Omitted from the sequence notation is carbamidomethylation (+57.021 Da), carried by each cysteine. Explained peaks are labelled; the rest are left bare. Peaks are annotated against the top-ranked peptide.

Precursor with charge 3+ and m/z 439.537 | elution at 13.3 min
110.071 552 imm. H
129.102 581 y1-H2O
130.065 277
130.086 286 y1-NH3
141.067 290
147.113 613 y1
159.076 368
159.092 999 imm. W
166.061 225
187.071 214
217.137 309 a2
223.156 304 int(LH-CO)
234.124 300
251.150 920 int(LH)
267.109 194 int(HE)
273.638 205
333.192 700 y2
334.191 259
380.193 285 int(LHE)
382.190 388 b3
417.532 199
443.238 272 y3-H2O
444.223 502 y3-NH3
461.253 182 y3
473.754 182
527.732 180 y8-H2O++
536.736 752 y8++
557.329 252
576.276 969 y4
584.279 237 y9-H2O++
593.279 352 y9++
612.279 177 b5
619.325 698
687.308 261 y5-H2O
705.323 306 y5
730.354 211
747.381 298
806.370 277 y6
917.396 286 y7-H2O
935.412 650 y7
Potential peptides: {"MLHETEDQWK": "99%"}
Molecular formula: C57H85N15O19S | Cleavages seen: 9 of 9 | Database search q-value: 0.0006 | Order taken from the database: none

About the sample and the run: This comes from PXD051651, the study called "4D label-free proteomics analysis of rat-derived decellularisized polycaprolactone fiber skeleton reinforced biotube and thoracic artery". Organism of origin: Rattus norvegicus. Sample conditions: material: decellularized polycaprolactone fiber reinforced biotube. Proteolysis was carried out with trypsin. Acquisition details: instrument Orbitrap Fusion, fragmentation HCD.